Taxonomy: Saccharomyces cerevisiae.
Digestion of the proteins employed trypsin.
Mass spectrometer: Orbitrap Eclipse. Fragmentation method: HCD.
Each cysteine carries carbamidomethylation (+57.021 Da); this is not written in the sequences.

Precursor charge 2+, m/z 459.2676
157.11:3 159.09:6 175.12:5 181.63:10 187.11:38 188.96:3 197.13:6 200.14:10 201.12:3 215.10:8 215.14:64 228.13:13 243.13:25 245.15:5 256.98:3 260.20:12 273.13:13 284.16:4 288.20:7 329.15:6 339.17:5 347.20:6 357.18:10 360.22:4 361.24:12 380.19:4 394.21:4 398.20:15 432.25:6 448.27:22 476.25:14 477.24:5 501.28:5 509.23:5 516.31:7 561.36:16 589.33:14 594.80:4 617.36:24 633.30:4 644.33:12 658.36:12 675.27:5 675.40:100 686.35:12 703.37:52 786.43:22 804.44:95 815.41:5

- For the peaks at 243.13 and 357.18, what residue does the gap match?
  The residue mass of asparagine (N) is 114.04, which matches the gap of 114.05.

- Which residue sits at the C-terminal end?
  That is lysine (K).

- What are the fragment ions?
  675.40 y6; 804.44 y7; 215.14 a2; 243.13 b2; 448.27 y4; 786.43 y7-H2O; 561.36 y5; 228.13 internal-NL; 361.24 y3; 260.20 y2; 200.14 internal-NL-CO; 357.18 b3; 339.17 b3-H2O; 394.21 y7-NH3++; 201.12 internal-LS

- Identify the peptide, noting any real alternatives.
  IENLSTLK
Conf.: 99%

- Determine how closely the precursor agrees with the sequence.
  The mass error is -2.5 ppm, as the calculated m/z is 459.2687.